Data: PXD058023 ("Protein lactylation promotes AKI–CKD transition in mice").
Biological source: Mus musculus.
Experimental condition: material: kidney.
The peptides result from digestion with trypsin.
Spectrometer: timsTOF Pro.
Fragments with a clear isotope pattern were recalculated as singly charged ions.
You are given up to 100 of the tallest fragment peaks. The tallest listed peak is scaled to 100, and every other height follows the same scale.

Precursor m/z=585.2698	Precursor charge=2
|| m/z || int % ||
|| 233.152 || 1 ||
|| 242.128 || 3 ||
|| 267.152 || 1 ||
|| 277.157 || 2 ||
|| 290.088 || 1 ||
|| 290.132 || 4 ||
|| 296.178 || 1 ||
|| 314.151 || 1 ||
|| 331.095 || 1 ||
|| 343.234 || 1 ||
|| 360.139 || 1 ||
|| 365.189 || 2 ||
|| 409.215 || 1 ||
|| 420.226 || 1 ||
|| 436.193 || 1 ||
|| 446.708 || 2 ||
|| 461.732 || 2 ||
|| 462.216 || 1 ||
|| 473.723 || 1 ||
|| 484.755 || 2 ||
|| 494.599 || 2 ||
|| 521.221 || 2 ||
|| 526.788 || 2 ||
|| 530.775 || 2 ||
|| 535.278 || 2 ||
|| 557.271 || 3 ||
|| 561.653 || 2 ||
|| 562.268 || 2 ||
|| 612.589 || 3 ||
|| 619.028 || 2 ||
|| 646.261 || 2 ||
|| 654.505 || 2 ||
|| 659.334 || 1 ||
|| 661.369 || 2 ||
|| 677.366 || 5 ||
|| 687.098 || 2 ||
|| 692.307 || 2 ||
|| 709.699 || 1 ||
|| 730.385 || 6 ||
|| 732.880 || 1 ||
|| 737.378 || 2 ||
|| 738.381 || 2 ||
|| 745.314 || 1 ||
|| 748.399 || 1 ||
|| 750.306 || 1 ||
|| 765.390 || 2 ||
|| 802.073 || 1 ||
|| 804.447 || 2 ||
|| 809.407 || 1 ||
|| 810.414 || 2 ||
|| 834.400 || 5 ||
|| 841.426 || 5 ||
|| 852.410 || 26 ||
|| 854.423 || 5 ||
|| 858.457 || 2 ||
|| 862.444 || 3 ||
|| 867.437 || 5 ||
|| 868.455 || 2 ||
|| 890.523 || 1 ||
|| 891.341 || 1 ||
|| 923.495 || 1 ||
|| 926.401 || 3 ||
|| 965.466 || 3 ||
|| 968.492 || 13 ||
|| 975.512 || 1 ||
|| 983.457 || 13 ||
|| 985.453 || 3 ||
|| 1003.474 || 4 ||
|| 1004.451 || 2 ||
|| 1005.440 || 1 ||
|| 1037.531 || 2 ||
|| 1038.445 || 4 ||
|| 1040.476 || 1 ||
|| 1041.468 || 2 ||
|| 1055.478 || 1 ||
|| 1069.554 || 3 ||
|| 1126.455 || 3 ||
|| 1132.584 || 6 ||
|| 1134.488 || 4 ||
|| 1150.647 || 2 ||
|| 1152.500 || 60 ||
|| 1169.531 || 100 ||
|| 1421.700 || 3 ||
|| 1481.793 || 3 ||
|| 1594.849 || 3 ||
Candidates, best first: {"WMDKNFDK(+86.04)": "outside chance", "WMDK(+86.04)NFDK": "outside chance"}
The doubt is over which residue is modified.
Neutral mass: 1168.525 Da
Assignments (first sequence): 233.152 y1, 290.132 a2, 737.378 y5, 834.400 y6-H2O, 852.410 y6, 983.457 y7, 1169.531 p